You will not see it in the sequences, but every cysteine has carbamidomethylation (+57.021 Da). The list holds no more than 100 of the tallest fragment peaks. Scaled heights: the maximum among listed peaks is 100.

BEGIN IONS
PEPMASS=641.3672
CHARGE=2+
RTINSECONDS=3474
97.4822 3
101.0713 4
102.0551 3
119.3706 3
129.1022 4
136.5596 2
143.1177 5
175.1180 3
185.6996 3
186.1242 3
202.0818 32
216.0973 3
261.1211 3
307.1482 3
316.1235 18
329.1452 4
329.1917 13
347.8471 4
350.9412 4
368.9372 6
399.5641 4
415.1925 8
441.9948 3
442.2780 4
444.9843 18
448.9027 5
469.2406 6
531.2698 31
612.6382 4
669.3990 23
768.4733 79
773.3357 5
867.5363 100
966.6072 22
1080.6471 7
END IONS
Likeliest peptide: NSNVVVNLLGPR
Probability correct: 0.99
Modifications: none | Share of listed intensity explained: 70% | Neutral mass: 1280.720 Da | Order not fixed by the main ion series: N1-S2, N7-L8, G10-P11
Peak identities: 175.1180 -> y1, 329.1917 -> y3, 442.2780 -> y4, 669.3990 -> y6, 768.4733 -> y7, 867.5363 -> y8, 966.6072 -> y9, 1080.6471 -> y10, 202.0818 -> b2, 316.1235 -> b3, 415.1925 -> b4

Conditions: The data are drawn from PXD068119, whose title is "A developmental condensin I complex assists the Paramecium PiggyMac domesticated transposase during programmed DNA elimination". The sample comes from Paramecium tetraurelia. Digestion was done with trypsin. Recorded on timsTOF Pro 2.